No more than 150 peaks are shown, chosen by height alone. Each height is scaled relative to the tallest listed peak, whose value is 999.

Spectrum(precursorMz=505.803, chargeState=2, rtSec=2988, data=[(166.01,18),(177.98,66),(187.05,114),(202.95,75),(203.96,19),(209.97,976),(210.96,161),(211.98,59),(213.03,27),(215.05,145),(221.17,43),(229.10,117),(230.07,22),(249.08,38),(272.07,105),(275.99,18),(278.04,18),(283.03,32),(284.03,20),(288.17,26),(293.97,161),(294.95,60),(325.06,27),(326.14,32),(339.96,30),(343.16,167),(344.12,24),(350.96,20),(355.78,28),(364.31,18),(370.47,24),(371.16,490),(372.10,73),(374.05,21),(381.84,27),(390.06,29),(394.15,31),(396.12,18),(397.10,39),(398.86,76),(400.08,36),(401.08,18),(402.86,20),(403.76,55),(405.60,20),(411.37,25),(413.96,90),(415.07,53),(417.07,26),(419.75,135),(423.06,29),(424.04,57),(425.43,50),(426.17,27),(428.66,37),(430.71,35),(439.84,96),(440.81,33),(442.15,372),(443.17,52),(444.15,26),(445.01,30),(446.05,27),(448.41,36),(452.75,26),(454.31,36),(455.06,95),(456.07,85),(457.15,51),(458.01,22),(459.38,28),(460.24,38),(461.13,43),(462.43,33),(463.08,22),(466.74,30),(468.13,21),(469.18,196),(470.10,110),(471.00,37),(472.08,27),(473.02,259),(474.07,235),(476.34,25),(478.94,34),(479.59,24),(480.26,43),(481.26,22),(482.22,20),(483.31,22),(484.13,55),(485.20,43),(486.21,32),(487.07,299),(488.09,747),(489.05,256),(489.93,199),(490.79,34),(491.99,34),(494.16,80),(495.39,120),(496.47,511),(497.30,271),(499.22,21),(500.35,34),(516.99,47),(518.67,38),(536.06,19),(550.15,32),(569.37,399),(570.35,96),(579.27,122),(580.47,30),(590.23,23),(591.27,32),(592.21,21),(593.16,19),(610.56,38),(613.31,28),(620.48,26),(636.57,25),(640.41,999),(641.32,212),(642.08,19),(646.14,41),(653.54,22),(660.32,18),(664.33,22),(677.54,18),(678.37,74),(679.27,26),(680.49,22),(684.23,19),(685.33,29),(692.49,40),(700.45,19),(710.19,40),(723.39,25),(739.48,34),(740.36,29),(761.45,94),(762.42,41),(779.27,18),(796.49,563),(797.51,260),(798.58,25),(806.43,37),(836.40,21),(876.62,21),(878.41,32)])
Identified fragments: 288.17 is y2 +IR; 569.37 is y5 +PAL; 640.41 is y6 +A; 739.48 is y7 +V; 796.49 is y8 +G; 215.05 is b2 +DV; 272.07 is b3 +G; 371.16 is b4 +V; 442.15 is b5 +A; 723.39 is b8 +PAL; 836.40 is b9 +I; 187.05 is a2; 343.16 is a4; 496.47 is precursor-H2O++; 372.10 is b4 isotope; 443.17 is b5 isotope; 570.35 is y5 isotope; 641.32 is y6 isotope; 797.51 is y8 isotope
Sequence: DVGVAPALIR, probability 98%
Bonds covered: 6 of 9; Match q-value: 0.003; Observed mass: 1009.591 Da

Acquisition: Protease: trypsin. Ion dissociation was performed by CID. Low-resolution MS/MS; allow 0.5 m/z on fragment masses.